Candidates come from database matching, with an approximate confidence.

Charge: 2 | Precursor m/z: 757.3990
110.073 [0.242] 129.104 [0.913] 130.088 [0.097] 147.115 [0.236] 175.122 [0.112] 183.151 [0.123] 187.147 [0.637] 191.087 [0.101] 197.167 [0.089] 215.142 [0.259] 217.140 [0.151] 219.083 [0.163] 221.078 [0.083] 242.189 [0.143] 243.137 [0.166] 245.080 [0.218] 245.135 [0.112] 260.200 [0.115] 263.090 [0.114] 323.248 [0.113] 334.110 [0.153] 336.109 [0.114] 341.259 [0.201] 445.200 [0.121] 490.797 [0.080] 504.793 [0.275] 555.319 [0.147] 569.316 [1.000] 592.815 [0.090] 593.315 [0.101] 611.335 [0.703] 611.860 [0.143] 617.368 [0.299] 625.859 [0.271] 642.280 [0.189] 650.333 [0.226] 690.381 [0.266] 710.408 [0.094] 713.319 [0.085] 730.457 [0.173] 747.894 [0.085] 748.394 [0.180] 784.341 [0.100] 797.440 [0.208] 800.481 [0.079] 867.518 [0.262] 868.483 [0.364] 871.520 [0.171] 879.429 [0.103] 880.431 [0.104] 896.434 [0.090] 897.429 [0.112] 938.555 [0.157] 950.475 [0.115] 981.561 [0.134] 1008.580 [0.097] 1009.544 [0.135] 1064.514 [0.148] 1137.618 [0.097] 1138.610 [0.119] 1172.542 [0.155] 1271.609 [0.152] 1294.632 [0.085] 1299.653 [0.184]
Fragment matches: 147.115 is y1 +K; 260.200 is y2 +I; 617.368 is y6; 730.457 is y7 +L; 867.518 is y8 +H; 938.555 is y9 +A; 592.815 is y11^2 +DM; 1299.653 is y12 +D; 650.333 is y12^2; 215.142 is b2 +TI; 445.200 is b4 +DD; 784.341 is b7 +MAH; 897.429 is b8 +L; 129.104 is y1-18; 130.088 is y1-17; 242.189 is y2-18; 187.147 is a2; 748.394 is precursor-18^2; 110.073 is imm H; 593.315 is y11^2 13C
Putative peptide: TIDDMAHLGQATIK - 0.60; TIDDMAHIGQATIK - 0.35
Neutral mass: 1512.783 Da
Probably co-isolated: MLEGTIASVPPQGGR (2+, m/z 756.91): 175.122 is y1; 245.135 is b2; 611.335 is y6; 710.408 is y7; 797.440 is y8; 981.561 is y10

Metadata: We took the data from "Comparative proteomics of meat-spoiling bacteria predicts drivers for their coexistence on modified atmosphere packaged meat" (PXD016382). Sample conditions: material: bacterial cells; medium: meat simulation medium; time: exponential growth phase. enzyme=trypsin. Instrument = Q Exactive HF-X; fragmentation = HCD.